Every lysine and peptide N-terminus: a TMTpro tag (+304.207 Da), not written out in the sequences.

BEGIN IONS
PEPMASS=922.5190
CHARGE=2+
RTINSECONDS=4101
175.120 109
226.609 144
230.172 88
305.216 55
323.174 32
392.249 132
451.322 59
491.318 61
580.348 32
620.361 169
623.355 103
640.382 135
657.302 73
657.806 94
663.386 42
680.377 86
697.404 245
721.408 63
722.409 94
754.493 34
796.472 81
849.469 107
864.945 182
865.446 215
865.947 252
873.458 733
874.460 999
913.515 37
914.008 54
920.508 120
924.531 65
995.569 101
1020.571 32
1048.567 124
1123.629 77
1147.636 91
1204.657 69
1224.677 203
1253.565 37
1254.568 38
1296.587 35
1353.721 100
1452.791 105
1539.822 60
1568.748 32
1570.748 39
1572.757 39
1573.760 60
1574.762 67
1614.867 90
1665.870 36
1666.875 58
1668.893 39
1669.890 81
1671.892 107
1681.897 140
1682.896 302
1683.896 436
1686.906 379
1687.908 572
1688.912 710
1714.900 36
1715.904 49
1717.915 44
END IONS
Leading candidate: SVETQAQVGPPALSR, 99%
Modified residues: only the fixed ones | Theoretical neutral mass: 1843.0124 Da | Error: +6.0 ppm | Explained intensity: 28% | Cleavages seen: 10 of 14 | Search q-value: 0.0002 | Precursor neutral mass: 1843.023 Da | Order not shown by the fragments: P10-S14
Matched peaks:
m/z 175.120: y1
m/z 305.216: whole tag
m/z 323.174: internal GPPA
m/z 392.249: b1
m/z 491.318: b2
m/z 620.361: b3
m/z 623.355: y6-NH3
m/z 640.382: y6
m/z 680.377: y7-NH3
m/z 697.404: y7
m/z 721.408: b4
m/z 796.472: y8
m/z 849.469: b5
m/z 913.515: precursor-H2O^2
m/z 914.008: precursor-NH3^2
m/z 920.508: b6
m/z 924.531: y9
m/z 995.569: y10
m/z 1020.571: a7
m/z 1048.567: b7
m/z 1123.629: y11
m/z 1147.636: b8
m/z 1204.657: b9
m/z 1224.677: y12
m/z 1353.721: y13
m/z 1452.791: y14

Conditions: The sample derives from Mus musculus. The sample: run type: fraction series; material: neocortex; fraction: basic pH fraction 54. Proteolysis was carried out with trypsin. The mass spectrometer used was Orbitrap Exploris 480, with HCD as the fragmentation method.